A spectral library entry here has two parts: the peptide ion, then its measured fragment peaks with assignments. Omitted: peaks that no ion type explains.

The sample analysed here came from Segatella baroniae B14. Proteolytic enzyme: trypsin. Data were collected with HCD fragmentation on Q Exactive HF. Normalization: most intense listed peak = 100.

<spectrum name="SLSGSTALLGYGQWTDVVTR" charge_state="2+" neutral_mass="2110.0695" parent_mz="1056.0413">
<mz_array>173.128 175.119 201.123 276.166 327.166 345.176 375.235 414.196 474.303 515.247 586.282 589.331 604.293 689.386 690.379 699.367 717.378 812.452 830.464 869.475 876.457 987.496 1004.517 1061.537 1224.601 1263.622 1264.604 1281.622 1377.685 1394.706 1507.793 1578.830 1679.879</mz_array>
<intensity_array>4.1 3.5 2.8 5.2 2.4 1.5 7.8 1.9 14.0 2.7 12.3 5.3 5.7 1.5 8.2 10.4 4.9 3.7 1.9 1.6 11.2 1.7 5.9 37.8 22.4 1.6 3.2 100.0 1.6 48.3 23.4 11.1 5.4</intensity_array>
<label>"a2" "y1" "b2" "y2" "b4-H2O" "b4" "y3" "b5-H2O" "y4" "b6-H2O" "b7-H2O" "y5" "b7" "a8" "y6" "b8-H2O" "b8" "b9-H2O" "b9" "b10-H2O" "y7" "y8-NH3" "y8" "y9" "y10" "y11-H2O" "y11-NH3" "y11" "y12-NH3" "y12" "y13" "y14" "y15"</label>
</spectrum>
Confidence: 0.99

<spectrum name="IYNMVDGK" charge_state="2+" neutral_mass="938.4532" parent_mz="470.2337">
<mz_array>72.081 84.081 86.097 87.056 104.053 129.102 130.087 136.076 147.113 186.124 204.134 218.095 246.091 249.160 277.154 278.114 301.152 319.161 345.159 346.141 391.198 400.217 409.153 418.230 460.189 549.269 646.286 663.314 826.376</mz_array>
<intensity_array>12.4 10.8 100.0 2.7 3.1 14.5 4.3 63.7 8.2 2.4 18.5 5.0 9.7 40.4 6.5 7.8 2.8 19.9 4.3 1.6 3.3 1.7 4.8 10.4 1.9 7.8 4.8 23.9 10.4</intensity_array>
<label>"imm(V)" "imm(K-NH3)" "imm(L/I)" "imm(N)" "imm(M)" "y1-H2O" "y1-NH3" "imm(Y)" "y1" "y2-H2O" "y2" "int(NM-CO)" "int(NM)" "a2" "b2" "int(YN)" "y3-H2O" "y3" "int(NMV)" "int(MVD)" "b3" "y4-H2O" "int(YNM)" "y4" "int(NMVD)" "y5" "y6-NH3" "y6" "y7"</label>
</spectrum>
Confidence: 0.99